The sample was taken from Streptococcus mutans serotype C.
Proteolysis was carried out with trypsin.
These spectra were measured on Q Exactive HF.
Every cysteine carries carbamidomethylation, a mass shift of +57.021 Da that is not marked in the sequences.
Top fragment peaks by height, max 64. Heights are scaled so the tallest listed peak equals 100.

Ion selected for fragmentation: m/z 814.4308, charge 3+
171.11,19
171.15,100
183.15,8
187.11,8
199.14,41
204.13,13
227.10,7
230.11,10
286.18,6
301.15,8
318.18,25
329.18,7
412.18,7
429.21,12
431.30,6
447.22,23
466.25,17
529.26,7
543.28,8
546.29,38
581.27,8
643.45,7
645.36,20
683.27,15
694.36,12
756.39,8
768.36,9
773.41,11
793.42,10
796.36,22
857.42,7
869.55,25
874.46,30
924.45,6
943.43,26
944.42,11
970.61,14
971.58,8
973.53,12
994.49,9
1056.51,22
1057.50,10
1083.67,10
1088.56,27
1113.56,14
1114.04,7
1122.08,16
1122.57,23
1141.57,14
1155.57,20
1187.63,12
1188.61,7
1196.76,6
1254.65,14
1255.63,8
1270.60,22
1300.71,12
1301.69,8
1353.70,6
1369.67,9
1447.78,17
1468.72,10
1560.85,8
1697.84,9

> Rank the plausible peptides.
VVSGASENHLFLVDVTQVVENGK
Certainty: 99%
Alternative assignments: nothing close

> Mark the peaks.
171.15 → a2
187.11 → y2-NH3
199.14 → b2
204.13 → y2
230.11 → TQ internal
286.18 → b3
301.15 → y3-NH3
318.18 → y3
329.18 → VTQ internal
429.21 → y4-H2O
447.22 → y4
529.26 → y5-NH3
546.29 → y5
645.36 → y6
756.39 → y7-NH3
773.41 → y7
874.46 → y8
973.53 → y9
994.49 → b10
1088.56 → y10
1113.56 → y21-NH3 2+
1122.08 → y21 2+
1141.57 → b11
1187.63 → y11
1254.65 → b12
1300.71 → y12
1353.70 → b13
1447.78 → y13
1468.72 → b14
1560.85 → y14

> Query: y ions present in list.
y2, y3, y4, y5, y6, y7, y8, y9, y10, y11, y12, y13, y14 and y21.